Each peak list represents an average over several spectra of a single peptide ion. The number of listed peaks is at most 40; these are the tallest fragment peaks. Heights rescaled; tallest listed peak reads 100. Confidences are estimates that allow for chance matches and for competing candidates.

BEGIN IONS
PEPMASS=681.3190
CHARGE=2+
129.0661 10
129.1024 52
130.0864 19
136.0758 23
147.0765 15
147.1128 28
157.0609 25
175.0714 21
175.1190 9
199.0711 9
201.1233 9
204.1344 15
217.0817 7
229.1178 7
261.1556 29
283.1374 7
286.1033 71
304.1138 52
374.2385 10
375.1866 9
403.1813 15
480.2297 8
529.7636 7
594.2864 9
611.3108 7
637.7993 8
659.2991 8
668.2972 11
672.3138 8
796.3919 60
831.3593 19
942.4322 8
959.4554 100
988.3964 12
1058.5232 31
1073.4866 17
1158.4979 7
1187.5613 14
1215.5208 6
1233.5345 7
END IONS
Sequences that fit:
#1 SSEVYGQTNIGGK with a sodium ion in place of a proton (+21.982 Da); the site is not settled (0.99)
Peak identities:
y(1)-18	129.1024
y(1)-17	130.0864
Imm-Y	136.0758
a(2)	147.0765
y(1)	147.1128
b(2)-18	157.0609
b(2)	175.0714
y(2)	204.1344
y(3)	261.1556
y(4)	374.2385
y(11)(2+)	594.2864
y(12)(2+)	637.7993
precursor-18(2+)	672.3138
b(9)	988.3964
b(11)	1158.4979
y(11)	1187.5613
b(12)	1215.5208

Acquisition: organism=Escherichia coli. The data were collected using HCD fragmentation.